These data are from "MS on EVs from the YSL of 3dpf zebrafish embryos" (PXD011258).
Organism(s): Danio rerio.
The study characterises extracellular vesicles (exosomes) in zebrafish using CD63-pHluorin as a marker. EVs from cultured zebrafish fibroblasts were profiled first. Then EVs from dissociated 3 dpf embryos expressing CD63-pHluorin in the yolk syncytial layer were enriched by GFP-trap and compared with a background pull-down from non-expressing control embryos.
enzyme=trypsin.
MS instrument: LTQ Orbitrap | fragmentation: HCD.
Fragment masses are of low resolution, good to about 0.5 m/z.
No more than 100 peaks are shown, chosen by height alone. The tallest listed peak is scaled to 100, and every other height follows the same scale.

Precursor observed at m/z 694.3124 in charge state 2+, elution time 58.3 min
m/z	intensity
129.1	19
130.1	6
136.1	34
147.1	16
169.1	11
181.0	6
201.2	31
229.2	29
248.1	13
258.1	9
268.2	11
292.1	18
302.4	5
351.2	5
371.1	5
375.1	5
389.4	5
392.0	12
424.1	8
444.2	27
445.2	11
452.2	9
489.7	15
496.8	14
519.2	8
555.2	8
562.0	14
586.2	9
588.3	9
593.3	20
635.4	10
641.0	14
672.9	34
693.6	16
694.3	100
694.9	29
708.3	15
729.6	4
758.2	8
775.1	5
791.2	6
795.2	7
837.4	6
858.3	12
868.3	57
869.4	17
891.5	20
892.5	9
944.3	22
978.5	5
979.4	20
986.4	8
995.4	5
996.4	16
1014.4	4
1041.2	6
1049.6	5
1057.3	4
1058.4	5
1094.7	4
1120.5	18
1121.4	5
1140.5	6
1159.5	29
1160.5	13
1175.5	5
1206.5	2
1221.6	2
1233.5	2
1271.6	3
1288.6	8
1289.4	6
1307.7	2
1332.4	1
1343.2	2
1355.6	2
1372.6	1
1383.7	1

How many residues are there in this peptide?
Residue count: 11.

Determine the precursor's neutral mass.
Mass (neutral) 1386.610 Da, computed as (m/z − 1.00728) × 2.

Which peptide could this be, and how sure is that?
VEYQC(+57.02)DGFLEK
Confidence: 0.99

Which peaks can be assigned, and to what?
147.1,y1
389.4,y3
593.3,y5
708.3,y6
868.3,y7
996.4,y8
1159.5,y9
1288.6,y10
229.2,b2
795.2,b6
129.1,y1-H2O
258.1,y2-H2O
519.2,y4-NH3
978.5,y8-H2O
979.4,y8-NH3
1271.6,y10-NH3
201.2,a2
136.1,Y immonium
869.4,y7+i
1160.5,y9+i
1289.4,y10+i

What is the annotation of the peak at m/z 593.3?
The peak at m/z 593.3 is assigned to y5, which represents the last 5 residues (GFLEK), charge 1+.

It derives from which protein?
Unconventional myosin-Va (myo5aa, A0AB32TCA0), residues 559 to 569 (other genes whose proteins hold it: 2).

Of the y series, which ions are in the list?
y1, y3, y5, y6, y7, y8, y9 and y10.

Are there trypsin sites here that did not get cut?
None.